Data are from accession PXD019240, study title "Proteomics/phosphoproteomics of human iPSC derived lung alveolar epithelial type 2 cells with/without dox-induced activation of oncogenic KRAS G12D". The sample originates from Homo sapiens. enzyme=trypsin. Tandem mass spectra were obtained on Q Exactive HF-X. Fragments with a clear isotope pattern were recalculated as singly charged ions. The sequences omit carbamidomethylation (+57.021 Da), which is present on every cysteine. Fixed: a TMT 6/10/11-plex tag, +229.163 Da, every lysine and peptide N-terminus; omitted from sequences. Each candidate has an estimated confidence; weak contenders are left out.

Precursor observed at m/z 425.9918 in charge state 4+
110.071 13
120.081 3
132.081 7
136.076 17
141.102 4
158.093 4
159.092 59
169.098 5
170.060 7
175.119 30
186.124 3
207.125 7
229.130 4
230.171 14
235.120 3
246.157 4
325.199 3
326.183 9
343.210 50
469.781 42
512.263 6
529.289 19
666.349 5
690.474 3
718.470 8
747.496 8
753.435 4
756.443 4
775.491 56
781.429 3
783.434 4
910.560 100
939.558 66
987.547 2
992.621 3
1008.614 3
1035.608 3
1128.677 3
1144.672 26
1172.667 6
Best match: MKGYPHWPAR, 99%
Chemical formula: C74[13C]8H123N19[15N]2O16S
Matched intensity: 66%
Bonds covered: 8 of 9
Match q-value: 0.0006
Measured neutral mass: 1699.938 Da
Stretches of unproven order: M1-K2
Labelled peaks: 159.092 imm. W, 775.491 b3, 343.210 y3, 469.781 b4++, 175.119 y1, 1144.672 a6, 529.289 y4, 136.076 imm. Y, 230.171 whole tag, 110.071 imm. H, 326.183 y3-NH3, 747.496 a3, 718.470 b2, 207.125 internal-PH-CO, 1172.667 b6, 512.263 y4-NH3, 169.098 internal-PA, 666.349 y5, 158.093 y1-NH3, 246.157 y2, 229.130 y2-NH3, 141.102 internal-PA-CO, 1035.608 b5, 325.199 y3-H2O, 235.120 internal-PH, 690.474 a2